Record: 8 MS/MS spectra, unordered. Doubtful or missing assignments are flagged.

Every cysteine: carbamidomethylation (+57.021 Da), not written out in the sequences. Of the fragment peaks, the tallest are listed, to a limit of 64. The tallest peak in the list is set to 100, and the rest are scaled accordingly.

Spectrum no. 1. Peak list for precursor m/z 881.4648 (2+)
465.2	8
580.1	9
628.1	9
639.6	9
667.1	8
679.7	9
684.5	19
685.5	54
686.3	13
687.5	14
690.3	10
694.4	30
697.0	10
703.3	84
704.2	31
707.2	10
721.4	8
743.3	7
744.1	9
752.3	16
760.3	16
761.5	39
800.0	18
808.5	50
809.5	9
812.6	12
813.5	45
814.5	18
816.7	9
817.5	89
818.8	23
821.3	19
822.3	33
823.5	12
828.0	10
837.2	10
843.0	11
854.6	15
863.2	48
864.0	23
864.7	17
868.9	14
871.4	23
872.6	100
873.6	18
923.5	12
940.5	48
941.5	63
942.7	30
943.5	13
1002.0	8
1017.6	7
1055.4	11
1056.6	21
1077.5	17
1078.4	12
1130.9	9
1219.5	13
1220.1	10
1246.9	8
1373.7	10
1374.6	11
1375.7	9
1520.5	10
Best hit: IQDWYDKKGPAAIQ(+0.98)K
Est. probability: 90%
Not ruled out: -
Modified residues: deamidation on Q14
Backbone bonds with an ion: 9 of 14
Residues whose order the peaks leave open: I1-D3, G9-A12
Peak assignments: y7 = 685.5 | y8 = 813.5 | y9 = 941.5 | y10 = 1056.6 | y11 = 1219.5 | y12++ = 703.3 | b6 = 821.3 | b8 = 1077.5 | b12 = 1373.7 | b13++ = 744.1 | b14++ = 808.5 | parent-H2O++ = 872.6 | y7 isotope = 686.3 | y8 isotope = 814.5 | y9 isotope = 942.7 | b8 isotope = 1078.4

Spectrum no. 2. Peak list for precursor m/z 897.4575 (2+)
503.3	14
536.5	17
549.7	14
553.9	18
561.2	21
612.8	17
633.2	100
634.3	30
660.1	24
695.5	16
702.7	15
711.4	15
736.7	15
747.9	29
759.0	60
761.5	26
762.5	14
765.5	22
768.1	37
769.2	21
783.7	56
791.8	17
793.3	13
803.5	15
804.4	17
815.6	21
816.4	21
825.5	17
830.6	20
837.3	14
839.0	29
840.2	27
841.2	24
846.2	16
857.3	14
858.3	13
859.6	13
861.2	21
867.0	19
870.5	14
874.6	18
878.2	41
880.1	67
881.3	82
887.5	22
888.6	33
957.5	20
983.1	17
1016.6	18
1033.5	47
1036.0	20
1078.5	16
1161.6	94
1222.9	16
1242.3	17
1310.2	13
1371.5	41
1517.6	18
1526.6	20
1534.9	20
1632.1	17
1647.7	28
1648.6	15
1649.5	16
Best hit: no peptide assigned

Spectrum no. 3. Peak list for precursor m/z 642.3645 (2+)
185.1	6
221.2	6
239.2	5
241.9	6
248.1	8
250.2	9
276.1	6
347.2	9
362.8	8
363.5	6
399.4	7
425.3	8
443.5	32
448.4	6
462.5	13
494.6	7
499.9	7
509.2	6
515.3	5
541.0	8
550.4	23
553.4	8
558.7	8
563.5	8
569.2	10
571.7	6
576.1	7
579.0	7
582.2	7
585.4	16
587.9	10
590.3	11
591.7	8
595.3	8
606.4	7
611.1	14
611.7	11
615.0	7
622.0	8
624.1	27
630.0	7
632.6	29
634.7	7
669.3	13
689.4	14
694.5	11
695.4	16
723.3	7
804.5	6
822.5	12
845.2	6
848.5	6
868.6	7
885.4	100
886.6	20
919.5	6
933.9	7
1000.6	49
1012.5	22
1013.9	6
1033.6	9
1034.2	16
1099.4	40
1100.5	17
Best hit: LAVDPVVQDVTK
Est. probability: 99%
Not ruled out: -
Modified residues: none
Backbone bonds with an ion: 8 of 11
Specificity: one end was not made by the enzyme
Residues whose order the peaks leave open: L1-A2, P5-V6, T11-K12
Peak assignments: y2 = 248.1 | y3 = 347.2 | y4 = 462.5 | y5 = 590.3 | y6 = 689.4 | y8 = 885.4 | y8++ = 443.5 | y9 = 1000.6 | y10 = 1099.4 | y10++ = 550.4 | b2 = 185.1 | b4 = 399.4 | b6 = 595.3 | b7 = 694.5 | b8 = 822.5 | y8-NH3 = 868.6 | b8-H2O = 804.5 | b9-H2O = 919.5 | y8 isotope = 886.6 | y10 isotope = 1100.5

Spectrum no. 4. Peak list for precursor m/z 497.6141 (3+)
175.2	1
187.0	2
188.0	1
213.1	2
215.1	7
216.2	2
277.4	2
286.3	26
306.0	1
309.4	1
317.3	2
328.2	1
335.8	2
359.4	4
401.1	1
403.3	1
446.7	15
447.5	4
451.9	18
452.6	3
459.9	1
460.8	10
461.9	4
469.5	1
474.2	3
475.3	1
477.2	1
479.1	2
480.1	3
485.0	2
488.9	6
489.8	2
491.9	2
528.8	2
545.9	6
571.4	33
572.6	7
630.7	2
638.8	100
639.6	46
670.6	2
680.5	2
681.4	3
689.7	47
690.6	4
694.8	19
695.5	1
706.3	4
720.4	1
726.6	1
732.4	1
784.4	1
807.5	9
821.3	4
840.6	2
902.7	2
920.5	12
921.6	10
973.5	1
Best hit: ITGEIHGLVPN(+0.98)ALR
Est. probability: 98%
Not ruled out: -
Modified residues: deamidation on N11
Backbone bonds with an ion: 7 of 13
Residues whose order the peaks leave open: G3-E4, I5-L8, A12-R14
Peak assignments: y3 = 359.4 | y4 = 474.2 | y5 = 571.4 | y5++ = 286.3 | y6++ = 335.8 | y10++ = 545.9 | y12++ = 638.8 | y13++ = 689.7 | b2 = 215.1 | b8 = 821.3 | b9 = 920.5 | b9++ = 460.8 | b9-H2O++ = 451.9 | a2 = 187.0 | parent-H2O+++ = 491.9 | y5 isotope = 572.6

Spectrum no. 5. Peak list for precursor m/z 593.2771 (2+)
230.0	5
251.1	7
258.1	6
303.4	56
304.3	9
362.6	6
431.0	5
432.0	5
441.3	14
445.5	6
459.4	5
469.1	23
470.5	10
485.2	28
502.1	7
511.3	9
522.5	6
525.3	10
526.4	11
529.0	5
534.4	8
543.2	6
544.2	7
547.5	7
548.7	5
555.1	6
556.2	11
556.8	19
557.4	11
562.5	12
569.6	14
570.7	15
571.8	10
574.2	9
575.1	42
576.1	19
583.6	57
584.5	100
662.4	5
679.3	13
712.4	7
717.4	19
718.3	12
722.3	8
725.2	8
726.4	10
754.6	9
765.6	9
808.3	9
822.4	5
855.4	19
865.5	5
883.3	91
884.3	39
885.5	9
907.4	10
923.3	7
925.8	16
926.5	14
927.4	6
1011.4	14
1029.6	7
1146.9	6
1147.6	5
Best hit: VFAEPTSEQR with a sodium ion in place of a proton (+21.982 Da) (unlocalised)
Est. probability: 90%
Not ruled out: -
Peak assignments: y2 = 303.4 | y6 = 717.4 | y8++ = 470.5 | b4 = 469.1 | b8 = 883.3 | b9 = 1011.4 | y4-NH3 = 502.1 | b8-H2O = 865.5 | a4 = 441.3 | parent-H2O++ = 584.5 | b8 isotope = 884.3

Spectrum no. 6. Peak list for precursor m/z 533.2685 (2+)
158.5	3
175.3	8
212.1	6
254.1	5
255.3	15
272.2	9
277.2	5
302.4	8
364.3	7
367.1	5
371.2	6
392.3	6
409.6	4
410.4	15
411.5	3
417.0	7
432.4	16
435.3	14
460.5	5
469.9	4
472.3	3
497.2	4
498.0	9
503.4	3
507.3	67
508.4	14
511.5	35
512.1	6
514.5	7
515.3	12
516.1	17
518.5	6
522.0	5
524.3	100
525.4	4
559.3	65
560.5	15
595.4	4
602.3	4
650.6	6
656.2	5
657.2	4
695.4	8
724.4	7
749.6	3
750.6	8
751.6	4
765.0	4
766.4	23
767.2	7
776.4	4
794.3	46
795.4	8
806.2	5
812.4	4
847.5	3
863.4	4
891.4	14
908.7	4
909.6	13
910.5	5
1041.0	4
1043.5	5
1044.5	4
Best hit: AGLQDSTVPR with a sodium ion in place of a proton (+21.982 Da) (unlocalised)
Est. probability: 90%
Not ruled out: -
Peak assignments: y1 = 175.3 | y2 = 272.2 | y3 = 371.2 | y4 = 472.3 | y5 = 559.3 | y9++ = 498.0 | b5 = 507.3 | b7 = 695.4 | b8 = 794.3 | b9 = 891.4 | y2-NH3 = 255.3 | b8-H2O = 776.4 | a8 = 766.4 | parent-H2O++ = 524.3 | b5 isotope = 508.4 | y5 isotope = 560.5 | b8 isotope = 795.4

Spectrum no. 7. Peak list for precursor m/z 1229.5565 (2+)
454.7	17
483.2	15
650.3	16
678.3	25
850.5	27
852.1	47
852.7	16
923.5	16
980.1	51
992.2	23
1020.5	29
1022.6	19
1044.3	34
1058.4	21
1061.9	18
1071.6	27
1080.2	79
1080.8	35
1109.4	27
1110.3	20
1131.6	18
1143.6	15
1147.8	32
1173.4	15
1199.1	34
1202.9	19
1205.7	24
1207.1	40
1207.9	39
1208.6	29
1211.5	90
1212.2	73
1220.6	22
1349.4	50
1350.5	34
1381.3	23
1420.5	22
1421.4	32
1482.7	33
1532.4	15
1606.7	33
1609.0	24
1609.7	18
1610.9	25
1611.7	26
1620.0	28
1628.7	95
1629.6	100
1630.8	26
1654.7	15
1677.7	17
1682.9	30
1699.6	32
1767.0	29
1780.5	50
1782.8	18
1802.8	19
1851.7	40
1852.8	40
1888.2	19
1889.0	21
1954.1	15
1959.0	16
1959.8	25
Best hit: no reliable match

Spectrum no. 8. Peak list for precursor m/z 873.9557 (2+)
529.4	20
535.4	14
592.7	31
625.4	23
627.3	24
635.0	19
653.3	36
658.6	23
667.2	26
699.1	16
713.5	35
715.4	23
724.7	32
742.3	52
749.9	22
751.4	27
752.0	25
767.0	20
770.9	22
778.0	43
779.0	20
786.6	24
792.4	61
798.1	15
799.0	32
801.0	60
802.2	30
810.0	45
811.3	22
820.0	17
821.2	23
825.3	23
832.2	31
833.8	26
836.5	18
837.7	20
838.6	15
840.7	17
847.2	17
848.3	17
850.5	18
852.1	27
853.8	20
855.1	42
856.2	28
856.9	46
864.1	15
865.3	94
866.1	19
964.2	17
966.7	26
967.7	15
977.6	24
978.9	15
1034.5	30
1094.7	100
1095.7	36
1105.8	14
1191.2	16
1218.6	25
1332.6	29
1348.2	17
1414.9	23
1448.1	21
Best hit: WLDTHPTETVIVSVK plus a sodium ion in place of a proton (+21.982 Da), site not determined
Est. probability: 90%
Not ruled out: -
Peak assignments: y10 = 1094.7 | y12 = 1332.6 | y13++ = 724.7 | b5 = 653.3 | b14++ = 801.0 | a5 = 625.4 | parent-H2O++ = 865.3 | y10 isotope = 1095.7

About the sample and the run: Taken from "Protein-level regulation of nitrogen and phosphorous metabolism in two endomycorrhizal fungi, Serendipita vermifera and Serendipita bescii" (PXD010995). Source species: Serendipita vermifera MAFF 305830. The study characterises how two endomycorrhizal Serendipitaceae fungi, Serendipita vermifera and Serendipita bescii, respond at the protein level to nitrogen or phosphorus starvation in vitro. Each fungus was grown in control, nitrogen-starved and phosphorus-starved conditions in biological triplicate, and the culture supernatant proteome was profiled, mostly with duplicate injections. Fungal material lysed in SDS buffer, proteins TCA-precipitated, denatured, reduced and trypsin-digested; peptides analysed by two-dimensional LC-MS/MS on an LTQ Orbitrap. Digestion protease: trypsin. Fragment tolerance: 0.5 m/z.